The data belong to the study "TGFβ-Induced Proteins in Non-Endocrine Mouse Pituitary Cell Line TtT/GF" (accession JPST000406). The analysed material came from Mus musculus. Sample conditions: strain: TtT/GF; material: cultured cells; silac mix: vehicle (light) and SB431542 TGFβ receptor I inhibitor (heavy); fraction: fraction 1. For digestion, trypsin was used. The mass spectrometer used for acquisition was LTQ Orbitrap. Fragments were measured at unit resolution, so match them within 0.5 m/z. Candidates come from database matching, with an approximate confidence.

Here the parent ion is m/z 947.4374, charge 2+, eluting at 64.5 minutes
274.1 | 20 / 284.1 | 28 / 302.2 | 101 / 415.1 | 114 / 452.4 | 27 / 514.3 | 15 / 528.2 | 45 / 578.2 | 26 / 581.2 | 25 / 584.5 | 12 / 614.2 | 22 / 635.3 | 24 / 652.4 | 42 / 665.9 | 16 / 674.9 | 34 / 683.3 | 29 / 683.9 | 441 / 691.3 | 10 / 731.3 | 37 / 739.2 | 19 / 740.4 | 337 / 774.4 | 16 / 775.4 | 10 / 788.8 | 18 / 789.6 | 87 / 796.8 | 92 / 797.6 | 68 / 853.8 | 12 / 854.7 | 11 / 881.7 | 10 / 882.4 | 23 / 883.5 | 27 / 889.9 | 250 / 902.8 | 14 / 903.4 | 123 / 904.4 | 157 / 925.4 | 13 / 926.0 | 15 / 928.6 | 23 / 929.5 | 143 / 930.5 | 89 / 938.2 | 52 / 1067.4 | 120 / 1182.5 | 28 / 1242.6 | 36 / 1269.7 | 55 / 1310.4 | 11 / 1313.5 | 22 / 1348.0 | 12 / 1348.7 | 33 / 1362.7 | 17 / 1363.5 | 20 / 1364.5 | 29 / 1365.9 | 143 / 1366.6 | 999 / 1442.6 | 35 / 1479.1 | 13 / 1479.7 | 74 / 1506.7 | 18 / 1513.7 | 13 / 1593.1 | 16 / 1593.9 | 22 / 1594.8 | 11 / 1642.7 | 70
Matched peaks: 274.1 = a2+; 284.1 = b2-H2O+; 302.2 = b2+; 415.1 = b3+; 452.4 = y4+; 528.2 = b4+; 581.2 = y5+; 652.4 = y6+; 674.9 = y12-H2O++; 683.9 = y12++; 740.4 = y13++; 789.6 = y7+; 796.8 = y14++; 889.9 = y15++; 904.4 = y8+; 1067.4 = y9+; 1182.5 = y10+; 1242.6 = b10+; 1313.5 = b11+; 1348.7 = y12-H2O+; 1366.6 = y12+; 1442.6 = b12+; 1479.7 = y13+; 1513.7 = b13+; 1642.7 = b14+
Suggested sequence: DWILPSDYDHAEAEAR(+6.02)
Posterior probability: 99%
Error: -1.8 ppm
Share of listed intensity explained: 72%
Measured neutral mass: 1892.860 Da